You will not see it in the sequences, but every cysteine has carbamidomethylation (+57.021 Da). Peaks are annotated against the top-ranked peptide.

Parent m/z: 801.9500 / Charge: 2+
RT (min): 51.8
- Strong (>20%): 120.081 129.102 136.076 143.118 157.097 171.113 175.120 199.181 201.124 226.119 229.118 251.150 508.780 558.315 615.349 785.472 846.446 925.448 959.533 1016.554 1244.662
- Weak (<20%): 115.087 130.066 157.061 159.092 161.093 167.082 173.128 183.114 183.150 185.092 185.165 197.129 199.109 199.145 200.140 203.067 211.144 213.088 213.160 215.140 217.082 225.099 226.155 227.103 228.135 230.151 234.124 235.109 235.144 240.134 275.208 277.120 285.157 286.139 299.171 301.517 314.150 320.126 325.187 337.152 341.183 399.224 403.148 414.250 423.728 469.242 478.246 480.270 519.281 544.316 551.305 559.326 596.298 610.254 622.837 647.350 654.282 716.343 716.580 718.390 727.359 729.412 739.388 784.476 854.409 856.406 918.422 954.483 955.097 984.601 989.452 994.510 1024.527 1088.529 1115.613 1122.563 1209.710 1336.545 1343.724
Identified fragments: {"y2 +AA": 161.093, "b2 +LH": 251.150, "b6": 647.350, "b7 +A": 718.390, "b8 +Q": 846.446, "b8 2+": 423.728, "b9 +L": 959.533, "b9 2+": 480.270, "b10 +G": 1016.554, "b10 2+": 508.780, "b11 +V": 1115.613, "b11 2+": 558.315, "b12 +E": 1244.662, "b12 2+": 622.837, "b13 +V": 1343.724, "int GVE": 286.139, "int QLG": 299.171, "int LGVE": 399.224}
Likeliest peptide: LHPEVAAQLGVEVVAA - secure
Mods: none
Molecular formula: C72H119N19O22
Calculated mass: 1601.8777 Da
Share of listed intensity explained: 25%
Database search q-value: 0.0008
Organism: Streptomyces peucetius
Measured neutral mass: 1601.885 Da
Order not shown by the fragments: L1-H2, P3-A6

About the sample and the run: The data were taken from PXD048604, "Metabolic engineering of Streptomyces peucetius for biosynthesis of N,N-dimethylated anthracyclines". The analysed material came from Streptomyces peucetius subsp. caesius. The digestion used trypsin. Instrument = Q Exactive HF; fragmentation = HCD.